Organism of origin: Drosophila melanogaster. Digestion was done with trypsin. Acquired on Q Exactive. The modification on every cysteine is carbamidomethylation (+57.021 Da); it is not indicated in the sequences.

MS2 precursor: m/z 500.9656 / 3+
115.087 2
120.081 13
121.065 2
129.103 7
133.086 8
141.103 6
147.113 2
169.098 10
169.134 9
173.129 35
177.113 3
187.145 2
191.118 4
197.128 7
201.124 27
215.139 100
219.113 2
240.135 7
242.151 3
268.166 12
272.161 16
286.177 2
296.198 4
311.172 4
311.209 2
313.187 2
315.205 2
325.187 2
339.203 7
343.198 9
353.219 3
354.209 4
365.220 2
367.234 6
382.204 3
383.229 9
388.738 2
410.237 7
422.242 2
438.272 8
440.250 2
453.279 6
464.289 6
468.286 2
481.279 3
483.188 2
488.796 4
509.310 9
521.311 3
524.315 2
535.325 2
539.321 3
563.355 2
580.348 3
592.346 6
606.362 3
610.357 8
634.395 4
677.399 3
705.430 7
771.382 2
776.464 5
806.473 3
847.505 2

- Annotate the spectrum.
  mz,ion
141.103,int AP-CO
169.098,int AP
173.129,a2
197.128,y2-H2O
201.124,b2
215.139,y2
240.135,int AAP
242.151,int VAA
268.166,y3-H2O
272.161,b3
286.177,y3
296.198,int PVV
311.172,int AAAP
313.187,int VAAA
315.205,a4
325.187,b4-H2O
339.203,int VAAP
343.198,b4
365.220,y4-H2O
367.234,int VAPV
383.229,y4
422.242,b5-H2O
438.272,int PVVAA
440.250,b5
464.289,int PVAPV
509.310,int PVVAAA
521.311,b6-H2O
539.321,b6
563.355,int PVAPVV
592.346,b7-H2O
610.357,b7
806.473,b9

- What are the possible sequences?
  1. TVAAPVAPVVAAAPAPV (confidence 0.99)